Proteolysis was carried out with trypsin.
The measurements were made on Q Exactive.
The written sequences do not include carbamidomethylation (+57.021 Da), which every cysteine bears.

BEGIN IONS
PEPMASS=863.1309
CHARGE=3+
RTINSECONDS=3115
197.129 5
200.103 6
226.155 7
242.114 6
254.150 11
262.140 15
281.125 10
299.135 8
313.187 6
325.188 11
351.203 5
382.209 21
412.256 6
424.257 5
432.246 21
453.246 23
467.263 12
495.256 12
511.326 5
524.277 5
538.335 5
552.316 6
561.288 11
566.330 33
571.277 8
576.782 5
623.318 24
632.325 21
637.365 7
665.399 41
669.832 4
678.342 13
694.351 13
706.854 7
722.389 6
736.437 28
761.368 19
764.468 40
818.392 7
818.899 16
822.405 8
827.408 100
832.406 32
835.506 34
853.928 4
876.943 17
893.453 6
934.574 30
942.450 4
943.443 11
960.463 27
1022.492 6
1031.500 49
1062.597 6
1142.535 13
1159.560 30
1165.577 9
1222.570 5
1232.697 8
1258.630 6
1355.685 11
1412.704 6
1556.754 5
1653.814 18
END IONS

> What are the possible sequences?
VAPGVQAIVVPGSGPVQAQAEAEGLDK (0.98)

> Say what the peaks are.
m/z 197.13: internal-VP
m/z 200.10: internal-QA
m/z 242.11: internal-PGS
m/z 254.15: internal-PGV
m/z 262.14: y2
m/z 299.14: internal-PGSG
m/z 313.19: internal-QAI
m/z 325.19: b4
m/z 382.21: internal-PGVQ
m/z 412.26: internal-VQAI
m/z 424.26: b5
m/z 432.25: y4
m/z 453.25: internal-PGVQA
m/z 495.26: internal-PGSGPV
m/z 524.28: internal-PVQAQ
m/z 552.32: b6
m/z 561.29: y5
m/z 566.33: internal-PGVQAI
m/z 571.28: y11-H2O++
m/z 632.33: y6
m/z 669.83: y13-NH3++
m/z 678.34: y13++
m/z 706.85: y14++
m/z 736.44: b8
m/z 761.37: y7
m/z 818.90: y17-NH3++
m/z 827.41: y17++
m/z 832.41: y8
m/z 835.51: b9
m/z 876.94: y18++
m/z 934.57: b10
m/z 942.45: y9-H2O
m/z 943.44: y9-NH3
m/z 960.46: y9
m/z 1031.50: y10
m/z 1142.54: y11-NH3
m/z 1159.56: y11
m/z 1232.70: b14
m/z 1258.63: y12
m/z 1355.69: y13
m/z 1412.70: y14
m/z 1556.75: y16
m/z 1653.81: y17

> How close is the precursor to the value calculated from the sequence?
With a calculated m/z of 863.1291, the error comes to +2.1 ppm.

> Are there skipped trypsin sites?
It has none.

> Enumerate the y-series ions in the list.
y2, y4, y5, y6, y7, y8, y9, y10, y11, y12, y13, y14, y16, y17 and y18.